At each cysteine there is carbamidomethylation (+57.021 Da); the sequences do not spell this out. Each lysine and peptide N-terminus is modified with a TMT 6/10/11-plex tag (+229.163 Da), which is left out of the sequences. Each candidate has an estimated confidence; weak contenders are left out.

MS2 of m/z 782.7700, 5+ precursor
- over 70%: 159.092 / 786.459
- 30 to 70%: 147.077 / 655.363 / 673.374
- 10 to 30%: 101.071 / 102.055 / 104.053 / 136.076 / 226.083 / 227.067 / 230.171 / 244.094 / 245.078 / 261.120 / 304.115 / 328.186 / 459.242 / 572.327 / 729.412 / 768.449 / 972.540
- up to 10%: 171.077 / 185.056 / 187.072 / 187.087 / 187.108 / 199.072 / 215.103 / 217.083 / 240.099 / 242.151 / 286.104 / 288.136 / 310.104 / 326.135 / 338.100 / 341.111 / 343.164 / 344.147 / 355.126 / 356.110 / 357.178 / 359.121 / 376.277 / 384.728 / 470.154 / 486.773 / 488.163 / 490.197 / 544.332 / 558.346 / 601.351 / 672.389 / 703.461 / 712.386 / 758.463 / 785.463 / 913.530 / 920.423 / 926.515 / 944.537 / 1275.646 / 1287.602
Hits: {"DNLTLWTSDMQGDGEEQNKEALQDVEDENQ": 0.90}
Chemical formula: C156[13C]8H255N41[15N]2O65S | Calculated mass: 3908.7900 Da | Error: +6.0 ppm | Share of listed intensity explained: 81% | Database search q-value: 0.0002 | Organism: Rattus norvegicus | Order taken from the database: D1-N2, T7-D9, M10-E28
Labelled peaks:
101.071 imm. Q
102.055 imm. E
104.053 imm. M
147.077 y1
159.092 imm. W
187.072 int GE
187.108 int DV-CO
215.103 int DV
217.083 int ED-CO
227.067 int ED-H2O
230.171 cleaved tag
242.151 int LQ
244.094 y2-NH3
245.078 int ED
261.120 y2
286.104 int TSD-H2O
288.136 int WT
304.115 int TSD
326.135 int DVE-H2O
341.111 int DEN-H2O
343.164 int QDV
344.147 int DVE
357.178 int LQD
359.121 int DEN
459.242 b2
488.163 y4-NH3
490.197 int WTSD
544.332 a3
558.346 int KEA
572.327 b3
601.351 int NKE
655.363 b4-H2O
672.389 int NKEA
673.374 b4
729.412 int EQNK
758.463 a5
768.449 b5-H2O
786.459 b5
972.540 b6
1275.646 b9

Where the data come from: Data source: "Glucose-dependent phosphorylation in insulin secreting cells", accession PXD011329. This one is from Rattus norvegicus. Enzyme: trypsin. The mass spectrometer used for acquisition was LTQ Orbitrap Elite.